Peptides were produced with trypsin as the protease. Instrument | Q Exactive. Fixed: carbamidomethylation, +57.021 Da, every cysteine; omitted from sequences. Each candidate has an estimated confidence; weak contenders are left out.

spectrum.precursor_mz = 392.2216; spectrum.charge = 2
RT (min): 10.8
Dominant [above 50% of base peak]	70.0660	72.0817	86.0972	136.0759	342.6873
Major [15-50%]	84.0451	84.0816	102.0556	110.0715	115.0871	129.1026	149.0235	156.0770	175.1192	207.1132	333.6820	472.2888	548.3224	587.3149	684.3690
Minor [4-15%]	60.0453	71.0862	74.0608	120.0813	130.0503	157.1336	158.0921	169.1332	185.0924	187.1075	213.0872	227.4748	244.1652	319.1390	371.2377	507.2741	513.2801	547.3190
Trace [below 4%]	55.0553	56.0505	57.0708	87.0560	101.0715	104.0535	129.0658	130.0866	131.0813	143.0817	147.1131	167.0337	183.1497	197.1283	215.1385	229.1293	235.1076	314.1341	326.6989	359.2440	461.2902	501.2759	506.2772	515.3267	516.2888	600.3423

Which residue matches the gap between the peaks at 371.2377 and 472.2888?
The interval measures 101.0511 and matches threonine (T), residue mass 101.0477.

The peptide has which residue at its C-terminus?
That is arginine (R).

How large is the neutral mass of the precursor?
782.429 Da. Working: subtract the proton mass 1.00728 from the m/z, then multiply by 2.

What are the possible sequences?
VPDTPVR [95%]

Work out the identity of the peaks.
70.0660 [immonium P] | 72.0817 [immonium V] | 74.0608 [immonium T] | 158.0921 [y1-NH3+] | 169.1332 [a2+] | 175.1192 [y1+] | 185.0924 [internal-PD-CO] | 197.1283 [b2+] | 213.0872 [internal-PD] | 314.1341 [internal-PDT] | 333.6820 [y6-H2O++] | 342.6873 [y6++] | 371.2377 [y3+] | 472.2888 [y4+] | 587.3149 [y5+] | 684.3690 [y6+]

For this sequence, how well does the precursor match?
Using the theoretical m/z of 392.2216, one obtains an error of 0.0 ppm.

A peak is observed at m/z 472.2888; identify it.
That's y4+ at m/z 472.2888, in other words the last 4 residues (TPVR), charge 1+.

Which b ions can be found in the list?
b2.